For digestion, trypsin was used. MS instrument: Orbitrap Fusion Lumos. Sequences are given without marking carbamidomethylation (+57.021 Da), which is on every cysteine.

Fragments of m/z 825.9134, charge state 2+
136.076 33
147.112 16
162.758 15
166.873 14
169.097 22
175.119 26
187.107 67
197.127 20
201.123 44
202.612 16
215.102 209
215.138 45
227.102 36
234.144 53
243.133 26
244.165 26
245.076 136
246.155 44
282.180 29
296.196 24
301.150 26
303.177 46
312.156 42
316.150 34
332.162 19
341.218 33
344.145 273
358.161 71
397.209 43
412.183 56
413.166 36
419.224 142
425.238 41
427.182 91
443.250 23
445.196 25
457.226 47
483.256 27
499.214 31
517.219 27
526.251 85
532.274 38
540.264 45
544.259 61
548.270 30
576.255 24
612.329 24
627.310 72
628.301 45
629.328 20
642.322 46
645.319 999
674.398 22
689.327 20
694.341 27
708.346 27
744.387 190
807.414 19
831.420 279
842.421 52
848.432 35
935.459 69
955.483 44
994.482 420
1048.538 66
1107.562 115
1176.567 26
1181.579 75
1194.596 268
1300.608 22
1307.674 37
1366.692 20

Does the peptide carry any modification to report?
No, there is none to report.

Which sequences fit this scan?
VDELSLYSVPEGQSK
P(correct): 99%

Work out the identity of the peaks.
mz,ion
136.076,immonium Y
147.112,y1
187.107,a2
197.127,internal VP
201.123,internal LS
215.102,b2
215.138,internal EL-CO
227.102,internal PE
234.144,y2
243.133,internal EL
245.076,internal DE
316.150,a3
344.145,b3
358.161,internal DEL
412.183,internal PEGQ
419.224,y4
443.250,internal ELSL
457.226,b4
499.214,internal PEGQS
526.251,b5-H2O
544.259,b5
548.270,y5
627.310,y6-H2O
645.319,y6
744.387,y7
831.420,y8
994.482,y9
1107.562,y10
1194.596,y11
1307.674,y12